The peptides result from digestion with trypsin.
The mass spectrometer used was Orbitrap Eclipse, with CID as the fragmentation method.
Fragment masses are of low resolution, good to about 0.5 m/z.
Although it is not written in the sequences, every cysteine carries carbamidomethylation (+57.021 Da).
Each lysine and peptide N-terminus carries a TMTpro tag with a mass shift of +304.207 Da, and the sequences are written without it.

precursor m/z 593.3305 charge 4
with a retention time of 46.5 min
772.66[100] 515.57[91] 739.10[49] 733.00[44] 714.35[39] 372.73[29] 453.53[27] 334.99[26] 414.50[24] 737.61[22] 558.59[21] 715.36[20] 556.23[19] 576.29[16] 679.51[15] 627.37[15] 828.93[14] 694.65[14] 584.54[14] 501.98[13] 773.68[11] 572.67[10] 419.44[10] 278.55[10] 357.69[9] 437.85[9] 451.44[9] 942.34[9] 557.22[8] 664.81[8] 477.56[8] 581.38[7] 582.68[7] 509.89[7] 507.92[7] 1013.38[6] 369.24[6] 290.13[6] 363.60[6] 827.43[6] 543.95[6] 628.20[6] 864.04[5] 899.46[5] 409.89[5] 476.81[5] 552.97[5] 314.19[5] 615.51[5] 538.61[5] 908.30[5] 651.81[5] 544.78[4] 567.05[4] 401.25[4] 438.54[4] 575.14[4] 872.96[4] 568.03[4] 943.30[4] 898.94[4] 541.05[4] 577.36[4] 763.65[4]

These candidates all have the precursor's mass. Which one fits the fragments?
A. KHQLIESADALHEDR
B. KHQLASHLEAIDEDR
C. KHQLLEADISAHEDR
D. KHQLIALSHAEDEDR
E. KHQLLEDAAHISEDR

Answer: C
Matched b and y ions: 23 for A, 16 for B, 33 for C, 16 for D and 24 for E.

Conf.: very strong
Peak annotations: 290.13 is y2 | 556.23 is y4 | 627.37 is y5 | 714.35 is y6 | 357.69 is y6^2 | 827.43 is y7 | 414.50 is y7^2 | 737.61 is b1 | 437.85 is b2^2 | 501.98 is b3^2 | 558.59 is b4^2 | 679.51 is b6^2 | 772.66 is b8^2 | 515.57 is b8^3 | 828.93 is b9^2 | 908.30 is b11^2 | 694.65 is b13^3 | 733.00 is b14^3 | 401.25 is y3-H2O | 419.44 is y11^3 or y3 | 557.22 is y4+i | 628.20 is y5+i | 715.36 is y6+i